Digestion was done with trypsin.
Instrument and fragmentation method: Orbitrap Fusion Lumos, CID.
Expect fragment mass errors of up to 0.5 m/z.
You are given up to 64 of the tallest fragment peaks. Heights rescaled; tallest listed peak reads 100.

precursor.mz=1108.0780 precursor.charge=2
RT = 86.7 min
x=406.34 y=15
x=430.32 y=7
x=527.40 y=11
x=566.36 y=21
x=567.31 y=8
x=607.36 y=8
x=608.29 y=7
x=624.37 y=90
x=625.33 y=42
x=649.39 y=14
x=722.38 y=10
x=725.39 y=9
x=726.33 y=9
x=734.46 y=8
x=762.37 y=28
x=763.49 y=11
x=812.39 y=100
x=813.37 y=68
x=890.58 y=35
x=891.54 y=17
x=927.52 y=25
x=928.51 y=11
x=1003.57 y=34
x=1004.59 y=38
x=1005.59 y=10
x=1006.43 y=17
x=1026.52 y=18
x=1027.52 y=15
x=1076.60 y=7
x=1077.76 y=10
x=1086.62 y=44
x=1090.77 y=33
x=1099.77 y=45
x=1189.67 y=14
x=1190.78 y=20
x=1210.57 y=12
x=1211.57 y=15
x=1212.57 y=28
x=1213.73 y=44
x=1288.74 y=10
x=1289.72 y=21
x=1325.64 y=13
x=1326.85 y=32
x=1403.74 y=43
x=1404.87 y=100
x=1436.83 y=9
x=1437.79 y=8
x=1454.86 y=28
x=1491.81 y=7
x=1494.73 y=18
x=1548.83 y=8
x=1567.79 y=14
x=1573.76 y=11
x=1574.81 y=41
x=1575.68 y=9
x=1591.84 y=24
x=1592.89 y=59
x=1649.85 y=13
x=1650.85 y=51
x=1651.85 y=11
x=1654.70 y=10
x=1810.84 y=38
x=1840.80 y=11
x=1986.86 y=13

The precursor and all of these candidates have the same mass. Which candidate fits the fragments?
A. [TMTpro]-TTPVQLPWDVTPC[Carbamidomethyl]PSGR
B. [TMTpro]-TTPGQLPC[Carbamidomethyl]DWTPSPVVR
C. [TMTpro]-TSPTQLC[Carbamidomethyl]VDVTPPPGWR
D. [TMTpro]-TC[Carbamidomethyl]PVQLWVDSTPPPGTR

D = [TMTpro]-TC[Carbamidomethyl]PVQLWVDSTPPPGTR. The b and y ions that match come to 1 for A, 1 for B, 2 for C and 19 for D.

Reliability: very strong, 99%
Peak assignments: 812.39 is y8+ | 624.37 is y6+ | 813.37 is y8+ 13C | 1403.74 is b9+ | 625.33 is y6+ 13C | 1574.81 is b11-NH3+ | 890.58 is b5+ | 1003.57 is b6+ | 762.37 is b4+ | 1212.57 is y11+ | 927.52 is y9+ | 1591.84 is b11+ | 566.36 is b2+ | 1026.52 is y10+ | 891.54 is b5+ 13C | 1027.52 is y10+ 13C | 406.34 is b1+ | 1189.67 is b7+ | 1325.64 is y12+ | 1649.85 is y15+ | 1573.76 is b11-H2O+ | 763.49 is b4+ 13C | 527.40 is y5+ | 928.51 is y9+ 13C | 1288.74 is b8+ | 1575.68 is b11-NH3+ 13C | 725.39 is y7+ | 1436.83 is y13-NH3+ | 734.46 is a4+ | 1437.79 is y13-NH3+ 13C | 567.31 is b2+ 13C | 430.32 is y4+